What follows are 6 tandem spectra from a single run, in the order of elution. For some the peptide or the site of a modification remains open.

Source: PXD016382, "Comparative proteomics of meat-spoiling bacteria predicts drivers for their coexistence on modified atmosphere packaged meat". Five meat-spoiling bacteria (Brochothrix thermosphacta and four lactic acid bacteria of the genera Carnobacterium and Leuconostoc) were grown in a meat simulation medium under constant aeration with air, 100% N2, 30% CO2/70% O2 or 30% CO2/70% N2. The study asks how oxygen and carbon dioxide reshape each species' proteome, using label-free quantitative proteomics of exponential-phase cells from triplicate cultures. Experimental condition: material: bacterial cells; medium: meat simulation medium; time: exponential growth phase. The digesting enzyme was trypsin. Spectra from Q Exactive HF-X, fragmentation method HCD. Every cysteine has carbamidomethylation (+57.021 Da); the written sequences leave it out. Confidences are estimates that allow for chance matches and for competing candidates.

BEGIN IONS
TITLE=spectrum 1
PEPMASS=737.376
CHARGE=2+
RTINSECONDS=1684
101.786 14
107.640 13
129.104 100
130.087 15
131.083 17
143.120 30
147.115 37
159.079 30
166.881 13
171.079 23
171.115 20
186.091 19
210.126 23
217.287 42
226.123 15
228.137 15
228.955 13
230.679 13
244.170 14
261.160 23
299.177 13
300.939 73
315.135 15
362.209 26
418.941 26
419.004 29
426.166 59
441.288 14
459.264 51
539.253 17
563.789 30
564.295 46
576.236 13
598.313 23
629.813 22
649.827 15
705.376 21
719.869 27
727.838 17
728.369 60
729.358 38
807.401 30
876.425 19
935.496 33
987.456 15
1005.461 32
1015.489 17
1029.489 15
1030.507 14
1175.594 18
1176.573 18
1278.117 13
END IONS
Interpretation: [Gln->pyro-Glu]-QEGQLKNETTTNK
Est. probability: 80%
Alternative assignments: something else (prob. 20%)
Annotation:
| m/z | ion |
|---|---|
| 147.115 | y1+ |
| 261.160 | y2+ |
| 362.209 | y3+ |
| 564.295 | y5+ |
| 807.401 | y7+ |
| 935.496 | y8+ |
| 426.166 | b4+ |
| 539.253 | b5+ |
| 129.104 | y1-H2O+ |
| 130.087 | y1-NH3+ |
| 728.369 | parent-H2O++ |
| 299.177 | int. GQL |
| 315.135 | int. EGQ |

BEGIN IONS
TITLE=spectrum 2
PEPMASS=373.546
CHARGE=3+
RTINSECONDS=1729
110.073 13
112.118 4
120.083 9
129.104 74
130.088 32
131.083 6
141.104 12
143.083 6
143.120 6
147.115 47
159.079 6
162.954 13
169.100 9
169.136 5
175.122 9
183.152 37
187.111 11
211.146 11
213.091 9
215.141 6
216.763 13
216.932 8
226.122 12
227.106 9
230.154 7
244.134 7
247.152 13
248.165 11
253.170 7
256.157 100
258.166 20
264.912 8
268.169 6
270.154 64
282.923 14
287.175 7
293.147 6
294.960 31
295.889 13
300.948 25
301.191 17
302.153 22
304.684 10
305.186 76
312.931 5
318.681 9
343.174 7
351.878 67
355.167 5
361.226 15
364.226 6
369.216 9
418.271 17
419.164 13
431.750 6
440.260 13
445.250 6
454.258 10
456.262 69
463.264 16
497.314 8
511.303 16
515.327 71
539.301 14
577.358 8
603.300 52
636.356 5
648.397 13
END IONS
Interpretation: no confident match

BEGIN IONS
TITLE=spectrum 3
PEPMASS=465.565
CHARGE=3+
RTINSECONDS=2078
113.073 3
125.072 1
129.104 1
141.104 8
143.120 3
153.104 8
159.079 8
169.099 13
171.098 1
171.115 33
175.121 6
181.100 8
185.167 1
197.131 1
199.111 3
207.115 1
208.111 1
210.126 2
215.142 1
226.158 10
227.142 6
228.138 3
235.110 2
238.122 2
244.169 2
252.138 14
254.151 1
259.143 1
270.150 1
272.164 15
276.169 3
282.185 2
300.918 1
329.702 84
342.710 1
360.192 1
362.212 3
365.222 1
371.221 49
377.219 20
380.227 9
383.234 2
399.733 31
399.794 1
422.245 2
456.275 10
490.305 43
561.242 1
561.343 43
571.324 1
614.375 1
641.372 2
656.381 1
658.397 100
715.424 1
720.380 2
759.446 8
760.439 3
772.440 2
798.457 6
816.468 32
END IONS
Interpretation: unknown

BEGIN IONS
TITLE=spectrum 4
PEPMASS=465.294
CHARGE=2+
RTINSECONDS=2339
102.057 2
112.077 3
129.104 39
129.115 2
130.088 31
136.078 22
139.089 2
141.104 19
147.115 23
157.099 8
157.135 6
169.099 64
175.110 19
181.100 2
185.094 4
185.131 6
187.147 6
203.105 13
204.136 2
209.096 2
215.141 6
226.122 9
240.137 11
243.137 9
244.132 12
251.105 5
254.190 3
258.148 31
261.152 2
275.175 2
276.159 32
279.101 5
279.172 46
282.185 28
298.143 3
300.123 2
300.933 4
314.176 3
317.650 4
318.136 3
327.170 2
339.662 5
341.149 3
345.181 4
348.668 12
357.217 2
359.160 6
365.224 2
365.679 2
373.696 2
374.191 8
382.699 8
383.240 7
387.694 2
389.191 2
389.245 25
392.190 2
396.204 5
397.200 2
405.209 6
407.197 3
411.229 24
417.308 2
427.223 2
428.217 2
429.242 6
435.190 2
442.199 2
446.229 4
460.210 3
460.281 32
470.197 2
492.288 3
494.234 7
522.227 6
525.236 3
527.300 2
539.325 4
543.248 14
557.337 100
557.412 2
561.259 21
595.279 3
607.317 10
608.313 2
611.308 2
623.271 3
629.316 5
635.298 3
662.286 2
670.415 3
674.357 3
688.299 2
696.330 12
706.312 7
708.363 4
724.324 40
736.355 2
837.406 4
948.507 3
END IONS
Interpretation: KEVLALEK
Est. probability: 60%
Alternative assignments: ITIAAALEK (prob. 10%); something else (prob. 30%)
The evidence is split between these peptides.
Annotation, assuming the first:
| m/z | ion |
|---|---|
| 147.115 | y1+ |
| 276.159 | y2+ |
| 389.245 | y3+ |
| 460.281 | y4+ |
| 258.148 | b2+ |
| 357.217 | b3+ |
| 129.104 | y1-H2O+ |
| 130.088 | y1-NH3+ |
| 240.137 | b2-H2O+ |
| 102.057 | imm(E) |

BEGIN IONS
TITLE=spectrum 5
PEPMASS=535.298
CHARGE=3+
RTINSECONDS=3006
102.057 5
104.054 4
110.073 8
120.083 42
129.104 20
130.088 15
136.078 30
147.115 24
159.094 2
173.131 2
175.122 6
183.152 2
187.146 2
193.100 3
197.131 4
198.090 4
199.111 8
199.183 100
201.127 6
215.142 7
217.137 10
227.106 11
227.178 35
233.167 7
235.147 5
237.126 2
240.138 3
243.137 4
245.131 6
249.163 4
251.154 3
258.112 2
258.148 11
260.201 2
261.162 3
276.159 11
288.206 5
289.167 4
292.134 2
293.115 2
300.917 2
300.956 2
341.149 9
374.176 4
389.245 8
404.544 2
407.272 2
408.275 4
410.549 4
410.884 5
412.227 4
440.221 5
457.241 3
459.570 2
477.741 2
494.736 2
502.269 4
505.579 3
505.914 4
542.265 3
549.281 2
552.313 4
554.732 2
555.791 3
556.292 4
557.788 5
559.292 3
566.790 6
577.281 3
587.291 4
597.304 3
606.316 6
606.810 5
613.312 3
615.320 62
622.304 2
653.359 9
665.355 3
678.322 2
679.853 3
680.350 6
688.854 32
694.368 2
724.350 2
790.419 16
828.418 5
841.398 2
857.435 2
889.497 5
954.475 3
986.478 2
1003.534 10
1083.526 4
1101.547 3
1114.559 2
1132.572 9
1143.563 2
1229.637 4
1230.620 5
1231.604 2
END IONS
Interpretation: no reliable match

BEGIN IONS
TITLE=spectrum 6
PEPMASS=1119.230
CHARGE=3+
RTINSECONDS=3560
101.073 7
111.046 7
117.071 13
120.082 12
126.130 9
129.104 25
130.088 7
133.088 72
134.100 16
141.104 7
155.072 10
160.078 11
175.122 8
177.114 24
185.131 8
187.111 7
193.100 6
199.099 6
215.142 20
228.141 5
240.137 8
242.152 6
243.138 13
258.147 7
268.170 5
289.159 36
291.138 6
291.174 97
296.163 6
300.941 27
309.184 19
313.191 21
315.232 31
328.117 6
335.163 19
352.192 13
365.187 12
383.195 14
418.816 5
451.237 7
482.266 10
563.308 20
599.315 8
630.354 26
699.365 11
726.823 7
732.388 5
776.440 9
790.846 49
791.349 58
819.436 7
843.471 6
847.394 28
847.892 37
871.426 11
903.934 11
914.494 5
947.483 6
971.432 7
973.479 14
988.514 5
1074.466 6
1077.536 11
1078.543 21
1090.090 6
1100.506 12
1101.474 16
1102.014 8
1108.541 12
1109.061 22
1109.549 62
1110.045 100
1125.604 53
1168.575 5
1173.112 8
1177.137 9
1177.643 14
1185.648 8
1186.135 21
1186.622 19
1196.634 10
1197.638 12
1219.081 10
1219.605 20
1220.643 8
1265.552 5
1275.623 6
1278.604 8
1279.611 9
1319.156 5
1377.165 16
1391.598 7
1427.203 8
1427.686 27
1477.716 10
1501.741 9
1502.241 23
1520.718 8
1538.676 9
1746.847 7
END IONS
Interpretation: unknown